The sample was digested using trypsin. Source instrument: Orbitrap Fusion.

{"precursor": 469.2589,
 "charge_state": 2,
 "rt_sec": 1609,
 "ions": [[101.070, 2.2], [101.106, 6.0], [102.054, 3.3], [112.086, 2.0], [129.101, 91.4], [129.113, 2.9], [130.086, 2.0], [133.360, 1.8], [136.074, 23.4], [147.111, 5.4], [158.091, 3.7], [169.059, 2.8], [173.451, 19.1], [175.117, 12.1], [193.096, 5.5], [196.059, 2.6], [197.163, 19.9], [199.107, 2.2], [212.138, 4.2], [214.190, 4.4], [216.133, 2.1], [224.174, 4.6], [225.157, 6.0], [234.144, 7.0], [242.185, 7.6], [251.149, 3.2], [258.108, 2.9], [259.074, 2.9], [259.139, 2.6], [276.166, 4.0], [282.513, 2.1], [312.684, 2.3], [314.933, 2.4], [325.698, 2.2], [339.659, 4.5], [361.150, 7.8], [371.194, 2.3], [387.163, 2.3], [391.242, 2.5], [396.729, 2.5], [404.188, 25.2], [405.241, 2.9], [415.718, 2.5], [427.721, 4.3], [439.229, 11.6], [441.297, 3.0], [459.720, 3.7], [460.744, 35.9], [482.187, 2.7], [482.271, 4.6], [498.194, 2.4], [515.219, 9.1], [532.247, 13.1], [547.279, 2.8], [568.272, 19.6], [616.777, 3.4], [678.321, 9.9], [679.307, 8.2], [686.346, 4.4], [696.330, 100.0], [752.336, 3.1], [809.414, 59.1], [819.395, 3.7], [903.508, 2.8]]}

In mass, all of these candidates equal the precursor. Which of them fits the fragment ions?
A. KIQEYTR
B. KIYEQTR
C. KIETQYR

Select A (KIQEYTR).

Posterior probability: 0.99
Fragment annotation:
- 696.330: y5
- 809.414: y6
- 460.744: p-17^2
- 136.074: immonium Y
- 568.272: y4
- 175.117: y1
- 439.229: y3
- 678.321: y5-18
- 679.307: y5-17
- 242.185: b2
- 101.106: a1
- 225.157: b2-17
- 224.174: b2-18
- 214.190: a2
- 276.166: y2
- 158.091: y1-17
- 102.054: immonium E
- 258.108: int(QE)
- 129.113: immonium R
- 259.139: y2-17
- 371.194: int(IQE)
- 101.070: immonium Q
- 112.086: immonium R-17